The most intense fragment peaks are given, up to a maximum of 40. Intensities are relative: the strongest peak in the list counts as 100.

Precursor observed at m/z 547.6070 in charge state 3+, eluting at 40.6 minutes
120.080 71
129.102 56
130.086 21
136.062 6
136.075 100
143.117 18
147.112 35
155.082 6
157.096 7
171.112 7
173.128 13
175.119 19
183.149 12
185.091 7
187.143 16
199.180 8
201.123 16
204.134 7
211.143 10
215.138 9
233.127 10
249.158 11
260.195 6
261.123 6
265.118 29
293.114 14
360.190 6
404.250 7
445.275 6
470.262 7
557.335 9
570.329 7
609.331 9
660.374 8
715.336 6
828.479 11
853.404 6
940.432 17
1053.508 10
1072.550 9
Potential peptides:
#1 YEYLDEPDVLKEK (confidence 0.90)
Molecular formula: C75H113N15O26
Mass error: +0.6 ppm
Order not fixed by the main ion series: Y1-E2, Y3-L4, D5-E6, P7-L10, K11-E12
Annotated peaks: 129.10 [y1-H2O], 130.09 [y1-NH3], 136.08 [Y immonium], 147.11 [y1], 265.12 [a2], 293.11 [b2], 404.25 [y3], 470.26 [y8-H2O^2], 828.48 [y7], 1072.55 [y9]

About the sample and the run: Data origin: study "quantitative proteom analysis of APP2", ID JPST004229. organism=Arabidopsis thaliana. The digest was prepared with trypsin. The fragmentation method was HCD, and the measurements were made on Orbitrap Exploris 480.